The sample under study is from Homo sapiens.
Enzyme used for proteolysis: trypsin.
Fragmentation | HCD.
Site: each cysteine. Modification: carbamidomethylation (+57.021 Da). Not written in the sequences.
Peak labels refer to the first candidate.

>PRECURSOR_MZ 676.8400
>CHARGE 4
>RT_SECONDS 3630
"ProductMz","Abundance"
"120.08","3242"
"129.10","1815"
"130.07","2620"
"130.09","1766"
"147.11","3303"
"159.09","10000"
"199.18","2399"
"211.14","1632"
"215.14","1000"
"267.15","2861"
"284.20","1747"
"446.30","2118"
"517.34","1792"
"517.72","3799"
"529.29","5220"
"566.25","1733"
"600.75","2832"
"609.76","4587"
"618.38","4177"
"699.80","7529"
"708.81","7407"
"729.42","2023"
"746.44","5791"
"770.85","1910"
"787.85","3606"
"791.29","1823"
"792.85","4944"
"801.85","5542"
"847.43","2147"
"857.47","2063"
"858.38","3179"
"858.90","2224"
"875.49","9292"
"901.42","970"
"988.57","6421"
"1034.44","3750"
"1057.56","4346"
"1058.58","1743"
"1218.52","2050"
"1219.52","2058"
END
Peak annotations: 147.11 y1+, 446.30 y4+, 517.34 y5+, 618.38 y6+, 746.44 y7+, 875.49 y8+, 988.57 y9+, 1034.44 b9+, 517.72 b9++, 566.25 b10++, 1218.52 b11+, 609.76 b11++, 708.81 b13++, 801.85 b14++, 858.38 b15++, 129.10 y1-H2O+, 130.09 y1-NH3+, 215.14 y4-NH3++, 729.42 y7-NH3+, 857.47 y8-H2O+, 600.75 b11-H2O++, 699.80 b13-H2O++, 792.85 b14-H2O++, 159.09 W immonium, 1219.52 b11+ iso1
Likeliest peptide: TQEHAHSENPSPTWILEQTASLVK picked at isotope +1, probability 90%
PTMs: none; Chemical formula: C118H183N33O40; Monoisotopic mass: 2702.3300 Da; Matched intensity: 72%